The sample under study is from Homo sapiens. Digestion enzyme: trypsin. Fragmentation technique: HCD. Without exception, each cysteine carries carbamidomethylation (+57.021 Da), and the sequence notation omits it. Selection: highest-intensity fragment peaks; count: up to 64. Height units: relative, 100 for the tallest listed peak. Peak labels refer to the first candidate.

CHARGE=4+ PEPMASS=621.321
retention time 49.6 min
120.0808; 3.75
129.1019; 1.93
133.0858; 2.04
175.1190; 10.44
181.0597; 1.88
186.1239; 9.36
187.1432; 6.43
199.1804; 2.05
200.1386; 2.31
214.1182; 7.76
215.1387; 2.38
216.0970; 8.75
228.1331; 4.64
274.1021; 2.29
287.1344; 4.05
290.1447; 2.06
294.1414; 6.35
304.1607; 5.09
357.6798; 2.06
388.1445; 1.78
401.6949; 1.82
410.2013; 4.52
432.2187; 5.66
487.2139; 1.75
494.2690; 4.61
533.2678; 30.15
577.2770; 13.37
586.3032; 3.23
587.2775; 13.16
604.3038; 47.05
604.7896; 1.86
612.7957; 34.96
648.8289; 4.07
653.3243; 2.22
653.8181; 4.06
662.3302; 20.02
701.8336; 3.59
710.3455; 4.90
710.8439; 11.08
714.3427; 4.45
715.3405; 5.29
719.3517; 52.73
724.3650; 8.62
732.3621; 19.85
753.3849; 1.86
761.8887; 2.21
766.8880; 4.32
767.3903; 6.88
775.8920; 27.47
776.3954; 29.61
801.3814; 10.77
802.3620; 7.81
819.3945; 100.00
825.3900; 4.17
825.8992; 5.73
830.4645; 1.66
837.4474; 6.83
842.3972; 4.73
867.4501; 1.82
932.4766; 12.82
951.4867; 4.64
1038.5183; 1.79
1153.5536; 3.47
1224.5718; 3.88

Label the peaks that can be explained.
175.1190 -> y1; 304.1607 -> y2; 432.2187 -> y3; 533.2678 -> y4; 604.3038 -> y5; 732.3621 -> y6; 819.3945 -> y7; 410.2013 -> y7^2; 932.4766 -> y8; 494.2690 -> b4; 724.3650 -> b6; 837.4474 -> b7; 951.4867 -> b8; 1038.5183 -> b9; 1153.5536 -> b10; 577.2770 -> b10^2; 612.7957 -> b11^2; 662.3302 -> b12^2; 719.3517 -> b13^2; 775.8920 -> b14^2; 287.1344 -> y2-NH3; 587.2775 -> y5-NH3; 294.1414 -> y5-NH3^2; 715.3405 -> y6-NH3; 357.6798 -> y6-H2O^2; 801.3814 -> y7-H2O; 802.3620 -> y7-NH3; 653.3243 -> b12-H2O^2; 653.8181 -> b12-NH3^2; 710.3455 -> b13-H2O^2; 710.8439 -> b13-NH3^2; 766.8880 -> b14-H2O^2; 186.1239 -> internal VN-CO; 187.1432 -> internal IT-CO; 200.1386 -> internal LN-CO; 214.1182 -> internal VN; 215.1387 -> internal IT; 216.0970 -> internal SQ; 228.1331 -> internal LN; 274.1021 -> internal SDA; 388.1445 -> internal NSDA; 767.3903 -> b14-H2O^2 iso1; 776.3954 -> b14^2 iso1

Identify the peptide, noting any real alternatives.
KHDITELNSDAVNLISQATQER (prob. 99%)